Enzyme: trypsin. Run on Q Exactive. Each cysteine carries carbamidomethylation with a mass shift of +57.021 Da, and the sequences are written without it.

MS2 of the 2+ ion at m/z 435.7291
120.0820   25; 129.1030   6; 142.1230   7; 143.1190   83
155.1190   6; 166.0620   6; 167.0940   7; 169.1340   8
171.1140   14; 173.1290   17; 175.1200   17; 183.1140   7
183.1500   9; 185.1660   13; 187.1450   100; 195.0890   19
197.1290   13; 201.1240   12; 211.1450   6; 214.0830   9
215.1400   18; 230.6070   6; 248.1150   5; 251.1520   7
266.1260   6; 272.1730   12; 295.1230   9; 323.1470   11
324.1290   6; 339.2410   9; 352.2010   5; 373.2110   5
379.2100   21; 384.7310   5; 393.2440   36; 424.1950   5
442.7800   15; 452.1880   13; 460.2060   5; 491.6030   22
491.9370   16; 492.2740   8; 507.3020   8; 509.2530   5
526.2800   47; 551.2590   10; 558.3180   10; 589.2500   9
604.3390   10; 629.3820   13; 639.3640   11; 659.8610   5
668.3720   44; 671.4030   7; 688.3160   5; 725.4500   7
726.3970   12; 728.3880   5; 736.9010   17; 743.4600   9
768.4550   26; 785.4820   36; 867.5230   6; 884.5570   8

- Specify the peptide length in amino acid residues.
  Peptide length = 8 residues.

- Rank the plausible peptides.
  1) GSSLFGFR: confident

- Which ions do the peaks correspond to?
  {"120.0820": "imm. F", "175.1200": "y1", "214.0830": "b3-H2O", "379.2100": "y3", "509.2530": "y4-NH3", "526.2800": "y4", "639.3640": "y5", "726.3970": "y6"}

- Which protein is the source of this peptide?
  Pyrophosphate--fructose 6-phosphate 1-phosphotransferase subunit beta 2 (PFP-BETA2, F4JGR5), residues 129 to 136 (shared; other genes: 2).

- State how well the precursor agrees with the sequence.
  Since the calculated m/z is 435.7271, the error works out to +4.7 ppm.